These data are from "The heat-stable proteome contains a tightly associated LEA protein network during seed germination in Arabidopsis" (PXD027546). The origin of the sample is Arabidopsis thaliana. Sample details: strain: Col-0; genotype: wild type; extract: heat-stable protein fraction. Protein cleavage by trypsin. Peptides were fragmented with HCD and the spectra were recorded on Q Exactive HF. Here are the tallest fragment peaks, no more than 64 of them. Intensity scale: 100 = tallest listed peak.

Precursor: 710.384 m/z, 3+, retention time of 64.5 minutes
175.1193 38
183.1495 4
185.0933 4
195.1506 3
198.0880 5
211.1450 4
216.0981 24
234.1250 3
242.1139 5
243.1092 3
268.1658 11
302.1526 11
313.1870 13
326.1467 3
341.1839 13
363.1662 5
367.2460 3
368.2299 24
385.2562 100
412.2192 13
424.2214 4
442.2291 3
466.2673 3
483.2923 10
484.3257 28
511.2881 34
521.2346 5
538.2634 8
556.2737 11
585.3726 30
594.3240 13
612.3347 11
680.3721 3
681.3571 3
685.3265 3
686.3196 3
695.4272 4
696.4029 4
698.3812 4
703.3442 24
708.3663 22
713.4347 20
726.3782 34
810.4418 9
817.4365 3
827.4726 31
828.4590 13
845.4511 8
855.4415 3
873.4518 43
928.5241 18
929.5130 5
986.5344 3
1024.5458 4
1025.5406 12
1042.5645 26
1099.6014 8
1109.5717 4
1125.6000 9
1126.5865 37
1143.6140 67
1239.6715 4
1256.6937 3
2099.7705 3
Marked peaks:
mz,ion
175.12,y1 +R
385.26,y3 +PL
484.33,y4 +V
585.37,y5 +T
713.43,y6 +Q
827.47,y7 +N
928.52,y8 +T
1042.56,y9 +N
1143.61,y10 +T
1256.69,y11 +I
268.17,b2 +(+57.02)-IP
412.22,b4 +SG
511.29,b5 +V
612.33,b6 +T
726.38,b7 +N
873.45,b8 +F
986.53,b9 +I
367.25,y3-18
368.23,y3-17
695.43,y6-18
696.40,y6-17
810.44,y7-17
1024.55,y9-18
1025.54,y9-17
1125.60,y10-18
1126.59,y10-17
1239.67,y11-17
594.32,b6-18
708.37,b7-18
855.44,b8-18
483.29,a5
698.38,a7
845.45,a8
183.15,int(PL-28)
185.09,int(PS)
198.09,int(TN-18)
211.15,int(PL)
216.10,int(TN)
242.11,int(PSG)
243.11,int(NQ)
341.18,int(PSGV)
363.17,int(TNF)
442.23,int(PSGVT)
556.27,int(PSGVTN)
Sequences that fit:
* (+57.02)-IPSGVTNFITNTNQTVPLR	75%
* something unlisted	25%
Precursor neutral mass: 2128.130 Da